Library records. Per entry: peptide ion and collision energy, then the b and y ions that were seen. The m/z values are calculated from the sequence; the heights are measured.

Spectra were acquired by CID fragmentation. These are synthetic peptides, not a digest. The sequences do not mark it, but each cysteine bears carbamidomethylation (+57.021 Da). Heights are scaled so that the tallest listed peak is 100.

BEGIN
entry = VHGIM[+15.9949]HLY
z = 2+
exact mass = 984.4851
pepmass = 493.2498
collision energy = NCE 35
182.081 = 6 y(1)
237.135 = 46 b(2)
294.156 = 4 b(3)
295.165 = 12 y(2)
346.171 = 26 b(6) 2+
402.713 = 100 b(7) 2+
407.240 = 3 b(4)
432.224 = 4 y(3)
443.716 = 58 y(7) 2+
554.276 = 10 b(5)
579.260 = 4 y(4)
691.334 = 28 b(6)
692.344 = 11 y(5)
749.365 = 66 y(6)
804.419 = 5 b(7)
END

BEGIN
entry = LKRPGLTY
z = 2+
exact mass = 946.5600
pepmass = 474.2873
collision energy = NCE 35
182.081 = 18 y(1)
242.186 = 5 b(2)
283.129 = 27 y(2)
333.227 = 3 b(6) 2+
383.750 = 100 b(7) 2+
396.213 = 1 y(3)
398.287 = 52 b(3)
417.745 = 19 y(7) 2+
453.234 = 1 y(4)
550.287 = 48 y(5)
552.362 = 5 b(5)
665.446 = 45 b(6)
706.388 = 43 y(6)
766.493 = 12 b(7)
834.483 = 5 y(7)
END

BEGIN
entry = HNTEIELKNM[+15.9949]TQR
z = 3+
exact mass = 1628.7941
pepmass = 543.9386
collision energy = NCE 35
175.119 = 2 y(1)
241.603 = 2 b(4) 2+
252.109 = 12 b(2)
333.155 = 5 y(5) 2+
397.203 = 9 y(6) 2+
404.225 = 7 y(3)
453.745 = 100 y(7) 2+
482.199 = 12 b(4)
483.256 = 5 b(8) 2+
518.266 = 7 y(8) 2+
551.261 = 5 y(4)
574.808 = 26 y(9) 2+
595.283 = 9 b(5)
639.330 = 5 y(10) 2+
665.304 = 51 y(5)
689.853 = 56 y(11) 2+
724.326 = 53 b(6)
746.875 = 88 y(12) 2+
793.398 = 12 y(6)
837.410 = 30 b(7)
906.483 = 5 y(7)
965.505 = 5 b(8)
END

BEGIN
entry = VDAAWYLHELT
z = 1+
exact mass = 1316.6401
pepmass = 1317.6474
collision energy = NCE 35
499.251 = 6 y(4)
543.256 = 2 b(5)
612.335 = 4 y(5)
706.320 = 2 b(6)
775.398 = 5 y(6)
819.404 = 4 b(7)
956.462 = 26 b(8)
961.478 = 5 y(7)
1032.515 = 1 y(8)
1085.505 = 83 b(9)
1103.552 = 16 y(9)
1198.589 = 100 b(10)
END

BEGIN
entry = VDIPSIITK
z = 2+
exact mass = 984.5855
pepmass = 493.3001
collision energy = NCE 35
215.103 = 11 b(2)
248.160 = 1 y(2)
328.187 = 24 b(3)
329.710 = 5 y(6) 2+
361.245 = 2 y(3)
386.252 = 27 y(7) 2+
425.239 = 2 b(4)
474.329 = 3 y(4)
561.361 = 4 y(5)
658.413 = 100 y(6)
738.440 = 1 b(7)
771.497 = 21 y(7)
839.487 = 1 b(8)
886.524 = 4 y(8)
END